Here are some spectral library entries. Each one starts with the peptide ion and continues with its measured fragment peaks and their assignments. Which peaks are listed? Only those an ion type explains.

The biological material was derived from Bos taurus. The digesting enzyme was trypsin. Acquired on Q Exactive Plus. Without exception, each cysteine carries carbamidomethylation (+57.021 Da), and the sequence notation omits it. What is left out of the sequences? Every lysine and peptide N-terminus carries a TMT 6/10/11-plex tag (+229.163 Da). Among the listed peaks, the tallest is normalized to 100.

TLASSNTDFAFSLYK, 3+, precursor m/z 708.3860
120.081 100 [Imm-F]
136.075 25 [Imm-Y]
173.128 10 [int. SL-CO]
191.117 5 [int. FA-CO]
201.123 5 [int. SL]
219.112 4 [int. FA]
230.170 44 [intact tag]
235.108 5 [int. FS]
331.216 5 [b1+]
376.275 45 [y1+]
444.300 10 [b2+]
515.339 20 [b3+]
539.339 50 [y2+]
602.370 13 [b4+]
652.422 15 [y3+]
671.388 5 [b5-H2O+]
689.404 12 [b5+]
739.455 21 [y4+]
803.445 10 [b6+]
886.519 12 [y5+]
904.487 4 [b7+]
1019.518 39 [b8+]
1166.589 6 [b9+]
Match confidence: very high

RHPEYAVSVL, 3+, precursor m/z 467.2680
110.071 33 [Imm-H]
132.102 61 [y1+]
136.076 11 [Imm-Y]
230.170 100 [intact tag]
366.703 12 [b4-NH3++]
375.216 42 [b4++]
456.747 47 [b5++]
492.266 76 [b6++]
506.303 11 [b2-NH3+]
541.800 30 [b7++]
576.310 64 [b8-H2O++]
585.316 24 [b8++]
Match confidence: very high